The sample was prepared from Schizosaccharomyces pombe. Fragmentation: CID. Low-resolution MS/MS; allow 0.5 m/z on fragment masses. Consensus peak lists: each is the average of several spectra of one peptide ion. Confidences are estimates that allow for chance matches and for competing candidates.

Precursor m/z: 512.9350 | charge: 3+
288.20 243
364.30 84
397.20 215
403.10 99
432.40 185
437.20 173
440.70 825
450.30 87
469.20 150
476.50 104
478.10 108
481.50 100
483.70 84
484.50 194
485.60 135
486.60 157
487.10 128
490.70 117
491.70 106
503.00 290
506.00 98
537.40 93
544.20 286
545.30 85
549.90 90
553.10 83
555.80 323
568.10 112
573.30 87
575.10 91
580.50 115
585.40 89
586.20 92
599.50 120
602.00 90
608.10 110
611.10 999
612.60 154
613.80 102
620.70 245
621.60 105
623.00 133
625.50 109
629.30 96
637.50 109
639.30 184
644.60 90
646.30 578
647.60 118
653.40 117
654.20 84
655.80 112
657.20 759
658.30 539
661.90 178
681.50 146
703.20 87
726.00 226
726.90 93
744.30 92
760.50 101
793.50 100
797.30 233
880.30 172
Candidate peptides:
1. ITSEIISFENDIR [very strong]
Modified residues: none
Elemental formula: C67H109N17O24
Theoretical neutral mass: 1535.7831 Da
Peak labels:
288.20 243 y2
364.30 84 unknown
397.20 215 y6(2+)
403.10 99 y3
432.40 185 unknown
437.20 173 unknown
440.70 825 y7(2+)
450.30 87 unknown
469.20 150 unknown
476.50 104 unknown
478.10 108 unknown
481.50 100 unknown
483.70 84 unknown
484.50 194 unknown
485.60 135 unknown
486.60 157 unknown
487.10 128 unknown
490.70 117 unknown
491.70 106 unknown
503.00 290 unknown
506.00 98 unknown
537.40 93 unknown
544.20 286 b5
545.30 85 b5 isotope
549.90 90 unknown
553.10 83 unknown
555.80 323 unknown
568.10 112 unknown
573.30 87 unknown
575.10 91 unknown
580.50 115 unknown
585.40 89 unknown
586.20 92 unknown
599.50 120 unknown
602.00 90 unknown
608.10 110 unknown
611.10 999 unknown
612.60 154 unknown
613.80 102 unknown
620.70 245 unknown
621.60 105 unknown
623.00 133 unknown
625.50 109 b11(2+)
629.30 96 unknown
637.50 109 unknown
639.30 184 unknown
644.60 90 unknown
646.30 578 y5
647.60 118 unknown
653.40 117 unknown
654.20 84 unknown
655.80 112 unknown
657.20 759 b6
658.30 539 unknown
661.90 178 y11(2+)
681.50 146 unknown
703.20 87 unknown
726.00 226 unknown
726.90 93 unknown
744.30 92 b7
760.50 101 unknown
793.50 100 unknown
797.30 233 unknown
880.30 172 y7